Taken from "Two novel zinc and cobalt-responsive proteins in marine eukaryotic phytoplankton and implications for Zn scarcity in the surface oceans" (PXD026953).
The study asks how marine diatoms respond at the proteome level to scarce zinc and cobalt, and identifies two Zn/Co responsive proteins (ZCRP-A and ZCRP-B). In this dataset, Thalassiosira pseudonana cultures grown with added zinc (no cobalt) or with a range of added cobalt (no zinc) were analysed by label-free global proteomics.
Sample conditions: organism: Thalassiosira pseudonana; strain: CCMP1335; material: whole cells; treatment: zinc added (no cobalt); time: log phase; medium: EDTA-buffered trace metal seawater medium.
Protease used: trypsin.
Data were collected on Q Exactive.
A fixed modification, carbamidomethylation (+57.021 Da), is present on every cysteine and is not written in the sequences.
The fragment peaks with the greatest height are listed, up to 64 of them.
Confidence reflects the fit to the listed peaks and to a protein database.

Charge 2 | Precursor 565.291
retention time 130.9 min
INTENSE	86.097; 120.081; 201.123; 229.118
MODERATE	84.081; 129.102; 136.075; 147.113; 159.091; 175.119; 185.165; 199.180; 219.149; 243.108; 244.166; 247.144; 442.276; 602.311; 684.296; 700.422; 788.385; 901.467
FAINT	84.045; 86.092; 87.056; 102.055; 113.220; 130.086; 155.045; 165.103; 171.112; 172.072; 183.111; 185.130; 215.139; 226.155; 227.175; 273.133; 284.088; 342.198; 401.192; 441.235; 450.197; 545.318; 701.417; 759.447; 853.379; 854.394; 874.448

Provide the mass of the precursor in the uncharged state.
(m/z − 1.00728) × 2 = 1128.567 Da.

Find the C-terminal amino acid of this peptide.
Residue: arginine (R).

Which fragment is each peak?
{"y_1": 175.119, "y_4": 442.276, "y_5": 602.311, "y_6": 788.385, "y_7": 901.467, "b_2": 229.118, "b_3": 342.198, "a_2": 201.123, "E-H2O immonium": 84.045, "L/I immonium": 86.097, "E immonium": 102.055, "W immonium": 159.091}

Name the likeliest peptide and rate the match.
VELWCGPIR, probable